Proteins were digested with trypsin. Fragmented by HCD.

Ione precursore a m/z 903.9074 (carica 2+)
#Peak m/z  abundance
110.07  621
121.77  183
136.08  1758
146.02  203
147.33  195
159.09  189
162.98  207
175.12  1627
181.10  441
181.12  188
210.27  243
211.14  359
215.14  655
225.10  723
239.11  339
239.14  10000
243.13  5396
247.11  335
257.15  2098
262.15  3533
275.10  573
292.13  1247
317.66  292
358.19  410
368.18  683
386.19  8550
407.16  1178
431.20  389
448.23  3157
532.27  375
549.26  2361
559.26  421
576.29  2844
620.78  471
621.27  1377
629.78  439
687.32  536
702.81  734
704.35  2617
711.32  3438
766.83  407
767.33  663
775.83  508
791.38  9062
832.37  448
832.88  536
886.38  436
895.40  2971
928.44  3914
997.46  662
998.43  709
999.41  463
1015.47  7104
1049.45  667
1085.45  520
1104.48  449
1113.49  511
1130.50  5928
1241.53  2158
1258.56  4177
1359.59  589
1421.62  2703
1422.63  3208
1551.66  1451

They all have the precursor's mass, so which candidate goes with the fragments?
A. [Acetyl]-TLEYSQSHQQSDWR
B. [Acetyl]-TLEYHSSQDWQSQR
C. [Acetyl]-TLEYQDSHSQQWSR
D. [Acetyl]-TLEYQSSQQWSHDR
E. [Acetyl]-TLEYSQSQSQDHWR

The answer is [Acetyl]-TLEYQDSHSQQWSR, option C. Matched b and y ions per candidate: 10 for A, 11 for B, 19 for C, 11 for D and 10 for E.

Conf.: 99%
Fragment assignments: imm(H) at 110.07; imm(Y) at 136.08; imm(W) at 159.09; y1 at 175.12; int LE-28 at 215.14; int SH at 225.10; b2-18 at 239.14; int LE at 243.13; b2 at 257.15; y2 at 262.15; int YQ at 292.13; a3 at 358.19; b3-18 at 368.18; b3 at 386.19; int YQD at 407.16; y3-17 at 431.20; y3 at 448.23; b4 at 549.26; y4-17 at 559.26; y4 at 576.29; y10-18(2+) at 620.78; y10-17(2+) at 621.27; y10(2+) at 629.78; y5-17 at 687.32; y5 at 704.35; y11(2+) at 711.32; y12-18(2+) at 766.83; y12-17(2+) at 767.33; y12(2+) at 775.83; y6 at 791.38; y13(2+) at 832.37; p-17(2+) at 895.40; y7 at 928.44; y8-18 at 997.46; b8-18 at 998.43; b8-17 at 999.41; y8 at 1015.47; b9-18 at 1085.45; y9 at 1130.50; y10-17 at 1241.53; y10 at 1258.56; b11 at 1359.59; y11 at 1421.62; y11 iso1 at 1422.63